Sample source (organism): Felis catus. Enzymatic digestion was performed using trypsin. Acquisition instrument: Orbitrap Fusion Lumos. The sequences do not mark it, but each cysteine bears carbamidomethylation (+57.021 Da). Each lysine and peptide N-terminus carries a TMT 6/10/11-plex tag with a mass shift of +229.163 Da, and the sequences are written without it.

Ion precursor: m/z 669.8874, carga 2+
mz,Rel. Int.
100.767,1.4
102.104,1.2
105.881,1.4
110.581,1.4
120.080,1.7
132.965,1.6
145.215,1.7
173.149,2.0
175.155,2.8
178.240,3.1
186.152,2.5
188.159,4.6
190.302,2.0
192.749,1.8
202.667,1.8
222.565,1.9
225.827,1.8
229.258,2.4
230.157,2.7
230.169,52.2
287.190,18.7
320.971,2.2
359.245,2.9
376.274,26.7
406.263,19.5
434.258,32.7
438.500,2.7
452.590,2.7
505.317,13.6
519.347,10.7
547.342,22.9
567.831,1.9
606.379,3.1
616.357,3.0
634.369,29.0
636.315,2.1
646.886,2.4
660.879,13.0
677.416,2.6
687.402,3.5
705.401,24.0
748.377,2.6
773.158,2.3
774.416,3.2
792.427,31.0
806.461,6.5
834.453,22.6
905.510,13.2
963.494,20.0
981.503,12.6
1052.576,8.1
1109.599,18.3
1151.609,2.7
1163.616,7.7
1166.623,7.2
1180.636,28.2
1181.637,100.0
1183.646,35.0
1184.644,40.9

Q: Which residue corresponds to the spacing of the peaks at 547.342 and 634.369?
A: The gap equals 87.027 and corresponds to serine (S), which has a residue mass of 87.032.

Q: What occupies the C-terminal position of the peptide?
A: Lysine [K].

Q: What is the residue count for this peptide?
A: Residues: 8.

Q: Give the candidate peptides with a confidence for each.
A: GFLSAEEK
How sure: 99%

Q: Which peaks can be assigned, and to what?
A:
120.080 → immonium F
230.169 → cleaved tag
287.190 → b1
359.245 → y1-NH3
376.274 → y1
406.263 → a2
434.258 → b2
505.317 → y2
519.347 → a3
547.342 → b3
606.379 → a4
616.357 → b4-H2O
634.369 → b4
660.879 → prec-H2O++
687.402 → b5-H2O
774.416 → y5-H2O
792.427 → y5
806.461 → a6
834.453 → b6
905.510 → y6
963.494 → b7
1052.576 → y7